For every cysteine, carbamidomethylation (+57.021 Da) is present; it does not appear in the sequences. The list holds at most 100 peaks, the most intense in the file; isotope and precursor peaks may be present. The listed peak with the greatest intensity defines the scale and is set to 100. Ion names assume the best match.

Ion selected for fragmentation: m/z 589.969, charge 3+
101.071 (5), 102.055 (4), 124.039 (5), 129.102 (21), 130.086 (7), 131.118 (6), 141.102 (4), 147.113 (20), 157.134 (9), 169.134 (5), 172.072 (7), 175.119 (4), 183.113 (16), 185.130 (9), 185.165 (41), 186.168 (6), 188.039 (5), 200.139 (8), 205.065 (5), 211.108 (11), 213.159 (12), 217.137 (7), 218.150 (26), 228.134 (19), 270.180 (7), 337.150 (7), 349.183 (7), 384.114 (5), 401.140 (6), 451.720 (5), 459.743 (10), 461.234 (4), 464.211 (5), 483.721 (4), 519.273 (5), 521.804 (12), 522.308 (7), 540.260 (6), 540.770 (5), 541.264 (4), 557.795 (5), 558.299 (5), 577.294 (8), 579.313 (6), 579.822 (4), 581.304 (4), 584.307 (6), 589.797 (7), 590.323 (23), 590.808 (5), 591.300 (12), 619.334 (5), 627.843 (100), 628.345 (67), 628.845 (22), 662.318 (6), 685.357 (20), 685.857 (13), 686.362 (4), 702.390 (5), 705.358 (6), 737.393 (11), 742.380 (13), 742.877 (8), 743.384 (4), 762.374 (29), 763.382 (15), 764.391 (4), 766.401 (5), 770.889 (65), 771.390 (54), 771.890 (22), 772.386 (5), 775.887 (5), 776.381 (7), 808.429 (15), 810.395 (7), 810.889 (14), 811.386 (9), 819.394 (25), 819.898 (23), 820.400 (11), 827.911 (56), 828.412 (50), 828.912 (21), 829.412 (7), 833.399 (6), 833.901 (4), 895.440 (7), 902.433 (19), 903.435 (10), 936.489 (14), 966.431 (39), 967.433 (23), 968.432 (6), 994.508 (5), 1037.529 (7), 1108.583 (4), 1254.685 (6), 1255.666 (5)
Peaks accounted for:
147.113 y_1
218.150 y_2
461.234 y_4
521.804 y_10++
579.313 y_11++
1254.685 y_12
627.843 y_12++
685.357 y_13++
742.380 y_14++
770.889 y_15++
827.911 y_16++
228.134 b_2
775.887 b_15++
129.102 y_1-H2O
130.086 y_1-NH3
619.334 y_12-NH3++
762.374 y_15-NH3++
819.394 y_16-NH3++
211.108 b_2-NH3
200.139 a_2
157.134 internal AI-CO
172.072 internal NG
185.130 internal AI
401.140 internal NGND
102.055 imm. E
522.308 y_10++ isotope
628.345 y_12++ isotope
628.845 y_12++ 2nd isotope
685.857 y_13++ isotope
686.362 y_13++ 2nd isotope
742.877 y_14++ isotope
743.384 y_14++ 2nd isotope
771.390 y_15++ isotope
771.890 y_15++ 2nd isotope
772.386 y_15++ 3rd isotope
819.898 y_16-NH3++ isotope
820.400 y_16-NH3++ 2nd isotope
828.412 y_16++ isotope
828.912 y_16++ 2nd isotope
829.412 y_16++ 3rd isotope
Best candidate: INGNDPDAIRGALNEAK (99%)
Mods: none
Molecular formula: C73H122N24O27
Share of listed intensity explained: 61%
Likely interfering peptide: VIGM(ox)GGALDSSR, charge 2, m/z 589.79; its peaks: y_1 175.119, b_2 213.159, b_3 270.180, y_3 349.183, y_4 464.211, y_5 577.294, y_7 705.358, y_10 966.431

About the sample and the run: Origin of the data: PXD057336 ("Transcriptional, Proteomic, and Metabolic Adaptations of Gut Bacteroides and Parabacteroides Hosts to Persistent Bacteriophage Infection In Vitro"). Enzyme used for proteolysis: trypsin. MS2 spectra: HCD, acquired on Orbitrap Exploris 480.